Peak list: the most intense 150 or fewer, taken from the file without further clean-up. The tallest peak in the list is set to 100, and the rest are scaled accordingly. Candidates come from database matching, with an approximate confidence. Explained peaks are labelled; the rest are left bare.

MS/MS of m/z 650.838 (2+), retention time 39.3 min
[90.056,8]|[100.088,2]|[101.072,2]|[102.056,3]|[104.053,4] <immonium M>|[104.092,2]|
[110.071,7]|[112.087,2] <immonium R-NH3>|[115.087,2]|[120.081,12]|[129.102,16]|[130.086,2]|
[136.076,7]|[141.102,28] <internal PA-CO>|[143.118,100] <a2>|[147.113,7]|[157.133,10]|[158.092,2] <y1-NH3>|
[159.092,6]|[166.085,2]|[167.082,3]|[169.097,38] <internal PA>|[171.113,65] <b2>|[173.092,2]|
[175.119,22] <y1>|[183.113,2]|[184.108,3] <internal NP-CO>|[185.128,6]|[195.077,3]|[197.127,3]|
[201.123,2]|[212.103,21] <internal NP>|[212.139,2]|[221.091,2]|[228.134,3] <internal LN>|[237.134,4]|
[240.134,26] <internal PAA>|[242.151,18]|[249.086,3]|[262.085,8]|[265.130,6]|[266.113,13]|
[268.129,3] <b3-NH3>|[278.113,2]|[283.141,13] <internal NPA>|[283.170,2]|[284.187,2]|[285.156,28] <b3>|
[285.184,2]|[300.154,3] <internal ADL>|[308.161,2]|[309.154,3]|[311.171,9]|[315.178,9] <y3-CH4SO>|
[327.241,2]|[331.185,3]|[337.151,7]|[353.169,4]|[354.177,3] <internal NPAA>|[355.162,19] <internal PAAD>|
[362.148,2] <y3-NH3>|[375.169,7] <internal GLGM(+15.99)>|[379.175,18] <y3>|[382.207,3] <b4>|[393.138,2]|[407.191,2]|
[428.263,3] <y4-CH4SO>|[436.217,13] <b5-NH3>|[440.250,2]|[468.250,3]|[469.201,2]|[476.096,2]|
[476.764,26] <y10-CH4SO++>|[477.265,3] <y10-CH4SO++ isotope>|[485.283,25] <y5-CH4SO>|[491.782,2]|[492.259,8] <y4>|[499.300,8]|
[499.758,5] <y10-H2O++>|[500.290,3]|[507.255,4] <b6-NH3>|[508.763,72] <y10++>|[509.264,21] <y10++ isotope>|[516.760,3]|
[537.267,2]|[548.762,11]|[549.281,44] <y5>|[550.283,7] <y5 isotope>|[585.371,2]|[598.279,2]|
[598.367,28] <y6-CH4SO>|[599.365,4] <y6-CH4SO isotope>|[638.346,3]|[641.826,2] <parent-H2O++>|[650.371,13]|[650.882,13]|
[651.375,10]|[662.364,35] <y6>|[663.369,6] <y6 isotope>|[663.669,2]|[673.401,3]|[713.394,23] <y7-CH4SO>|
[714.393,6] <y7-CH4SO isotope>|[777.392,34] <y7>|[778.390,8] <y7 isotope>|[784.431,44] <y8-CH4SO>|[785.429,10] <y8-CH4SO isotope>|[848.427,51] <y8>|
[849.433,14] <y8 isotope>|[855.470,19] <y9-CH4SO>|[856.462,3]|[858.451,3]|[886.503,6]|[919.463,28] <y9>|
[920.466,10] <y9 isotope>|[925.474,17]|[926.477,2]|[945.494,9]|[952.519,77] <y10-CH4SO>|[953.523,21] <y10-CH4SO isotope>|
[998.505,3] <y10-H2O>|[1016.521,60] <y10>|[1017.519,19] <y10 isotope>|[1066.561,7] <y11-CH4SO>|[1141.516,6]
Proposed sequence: GLNPAADLGLGM(+15.99)R, secure
Modified residues: oxidation on M12
Chemical formula: C54H93N17O18S
Protein: Outer membrane beta-barrel domain-containing protein (MXAN_2539, Q1D9B5)
Protein positions: 209-221
Taxon: Myxococcus xanthus
Order not shown by the fragments: G1-L2, G11-M12

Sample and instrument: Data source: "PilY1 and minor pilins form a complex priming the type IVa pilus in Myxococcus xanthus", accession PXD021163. Sample origin: Myxococcus xanthus DK 1622. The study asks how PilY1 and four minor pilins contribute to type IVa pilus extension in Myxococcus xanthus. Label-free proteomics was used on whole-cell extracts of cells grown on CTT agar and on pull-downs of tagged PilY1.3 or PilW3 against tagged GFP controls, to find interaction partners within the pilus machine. Sample details: strain: DK1622 derivative. Protease: trypsin. Instrument of acquisition: Q Exactive.